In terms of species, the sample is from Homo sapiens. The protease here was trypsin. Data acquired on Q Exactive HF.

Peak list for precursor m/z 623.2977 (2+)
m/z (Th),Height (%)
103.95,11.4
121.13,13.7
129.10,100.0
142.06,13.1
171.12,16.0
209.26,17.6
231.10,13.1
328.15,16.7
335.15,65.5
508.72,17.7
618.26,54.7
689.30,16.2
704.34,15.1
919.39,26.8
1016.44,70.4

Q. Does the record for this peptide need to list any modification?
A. Yes, the peptide is modified: carbamidomethylation on C10.

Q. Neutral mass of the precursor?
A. Evaluating 2 × (m/z − 1.00728) gives 1244.581 Da.

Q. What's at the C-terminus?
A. R, that is, arginine.

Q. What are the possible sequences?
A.
* KTPTEAPADC[+57.0215]R - confident, 99%

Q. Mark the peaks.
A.
mz,ion
335.15,y2
618.26,y5
689.30,y6
919.39,y8
1016.44,y9
508.72,y9++
231.10,internal-TE
328.15,internal-PTE

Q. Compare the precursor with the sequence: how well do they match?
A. A theoretical m/z of 623.2982 puts the error at -0.9 ppm.

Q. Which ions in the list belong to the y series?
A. y2, y5, y6, y8 and y9.